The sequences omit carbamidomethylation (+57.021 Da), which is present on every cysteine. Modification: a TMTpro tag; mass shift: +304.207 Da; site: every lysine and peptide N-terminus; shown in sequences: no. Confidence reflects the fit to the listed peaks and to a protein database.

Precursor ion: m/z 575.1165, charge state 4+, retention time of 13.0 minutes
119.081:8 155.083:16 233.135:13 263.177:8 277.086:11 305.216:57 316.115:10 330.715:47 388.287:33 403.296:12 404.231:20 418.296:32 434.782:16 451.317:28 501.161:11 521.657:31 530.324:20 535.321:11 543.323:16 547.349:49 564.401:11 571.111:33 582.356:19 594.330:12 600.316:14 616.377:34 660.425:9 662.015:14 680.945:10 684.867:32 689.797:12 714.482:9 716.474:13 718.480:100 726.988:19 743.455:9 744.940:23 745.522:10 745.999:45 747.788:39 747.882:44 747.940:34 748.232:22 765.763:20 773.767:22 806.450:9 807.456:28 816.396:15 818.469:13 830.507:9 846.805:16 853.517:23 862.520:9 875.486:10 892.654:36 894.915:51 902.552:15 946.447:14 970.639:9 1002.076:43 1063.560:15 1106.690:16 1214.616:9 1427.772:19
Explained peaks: y1 = 451.32 | y2 = 564.40 | y4 = 718.48 | y8(2+) = 746.00 | b1 = 418.30 | b3 = 660.43 | b4 = 807.46 | y7-NH3(2+) = 680.95 | b4-CH4SO = 743.46 | b9-NH3(2+) = 830.51
Shortlist:
* LLEM(ox)ILNKPGLK (99%)
Mods: oxidation on M4 | Precursor error: -0.2 ppm | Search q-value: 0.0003 | Protein match: Aldo-keto reductase family 1 member C2 (AKR1C2, P52895) | Protein's organism: Homo sapiens

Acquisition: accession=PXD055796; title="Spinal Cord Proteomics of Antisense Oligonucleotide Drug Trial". The sample under study is from Homo sapiens. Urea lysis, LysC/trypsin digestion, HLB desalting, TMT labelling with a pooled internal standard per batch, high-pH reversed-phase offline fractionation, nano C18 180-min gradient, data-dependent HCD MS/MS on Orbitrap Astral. Experimental condition: run type: fraction series; material: spinal cord tissue; extract: high-pH reversed-phase peptide fraction; fraction: 62. The protease used was trypsin. Acquisition details: instrument Orbitrap Astral, fragmentation HCD.